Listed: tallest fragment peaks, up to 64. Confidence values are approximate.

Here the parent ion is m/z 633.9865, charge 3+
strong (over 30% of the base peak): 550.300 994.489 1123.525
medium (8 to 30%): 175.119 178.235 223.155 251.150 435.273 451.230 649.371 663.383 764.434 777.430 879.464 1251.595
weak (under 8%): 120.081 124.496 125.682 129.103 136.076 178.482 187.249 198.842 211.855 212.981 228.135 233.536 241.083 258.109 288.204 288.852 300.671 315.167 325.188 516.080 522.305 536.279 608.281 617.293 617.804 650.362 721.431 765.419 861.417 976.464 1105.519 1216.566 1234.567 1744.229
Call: HIAEVVQEDDTLDFLR (99%)
Modifications: none; Formula: C83H130N22O29; Calculated mass: 1898.9374 Da; Mass error: +0.1 ppm; Backbone bonds with an ion: 12 of 15; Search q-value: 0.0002; Neutral mass: 1898.938 Da
Explained peaks: {"imm(F)": 120.081, "y1": 175.119, "a2": 223.155, "int(VQ)": 228.135, "b2": 251.150, "int(QE)": 258.109, "y2": 288.204, "b6²⁺": 325.188, "y3": 435.273, "b4": 451.230, "a5": 522.305, "b5": 550.300, "y10-H2O²⁺": 617.293, "b6": 649.371, "y5": 663.383, "y6": 764.434, "b7": 777.430, "y7": 879.464, "y8-H2O": 976.464, "y8": 994.489, "y9-H2O": 1105.519, "y9": 1123.525, "y10-NH3": 1234.567, "y10": 1251.595}

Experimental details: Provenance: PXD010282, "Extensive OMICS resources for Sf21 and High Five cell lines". Organisms in this study: Spodoptera frugiperda and Trichoplusia ni. Conditions of this sample: strain: High Five; material: cells; extract: tryptic peptides, high pH reversed-phase prefractionated; method: MaxQuant Andromeda peak list, HCD FTMS. enzyme=trypsin. Fragment peaks have been charge-reduced to 1+ wherever their charge could be determined.